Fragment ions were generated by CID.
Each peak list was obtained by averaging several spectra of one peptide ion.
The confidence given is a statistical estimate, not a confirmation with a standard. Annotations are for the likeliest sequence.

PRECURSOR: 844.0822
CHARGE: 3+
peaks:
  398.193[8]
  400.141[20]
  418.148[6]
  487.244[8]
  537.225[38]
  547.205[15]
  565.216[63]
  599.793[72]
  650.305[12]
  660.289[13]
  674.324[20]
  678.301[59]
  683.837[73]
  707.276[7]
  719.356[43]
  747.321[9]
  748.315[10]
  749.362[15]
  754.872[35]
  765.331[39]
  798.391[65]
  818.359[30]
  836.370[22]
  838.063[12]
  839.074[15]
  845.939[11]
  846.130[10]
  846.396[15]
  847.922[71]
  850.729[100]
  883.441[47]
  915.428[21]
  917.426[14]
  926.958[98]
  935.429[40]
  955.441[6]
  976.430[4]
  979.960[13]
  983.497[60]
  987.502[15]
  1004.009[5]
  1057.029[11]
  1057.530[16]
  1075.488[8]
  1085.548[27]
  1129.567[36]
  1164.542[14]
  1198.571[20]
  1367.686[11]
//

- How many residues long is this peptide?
  The peptide is 26 residues long.

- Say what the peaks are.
  674.324 is y5; 487.244 is y8 2+ +ADL; 1198.571 is y11 +PGA; 599.793 is y11 2+; 683.837 is y13 2+ +PA; 719.356 is y14 2+ +A; 754.872 is y15 2+ +A; 798.391 is y16 2+ +S; 847.922 is y17 2+ +V; 883.441 is y18 2+ +A; 926.958 is y19 2+ +S; 983.497 is y20 2+ +L; 1057.029 is y21 2+ +F; 1085.548 is y22 2+ +G; 418.148 is b5; 565.216 is b6 +F; 678.301 is b7 +L; 765.331 is b8 +S; 836.370 is b9 +A; 935.429 is b10 +V; 1164.542 is b13 +SAA; 400.141 is b5-H2O; 547.205 is b6-H2O; 660.289 is b7-H2O; 747.321 is b8-H2O; 818.359 is b9-H2O; 917.426 is b10-H2O; 1075.488 is b12-H2O; 537.225 is a6; 650.305 is a7; 838.063 is p-H2O 3+; 1057.530 is y21 2+ iso1

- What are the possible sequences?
  DSASGFLSAVSAAPAPGAADLTNFHR
Confidence: 0.99
Alternative assignments: none

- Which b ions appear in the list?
  b5, b6, b7, b8, b9, b10 and b13.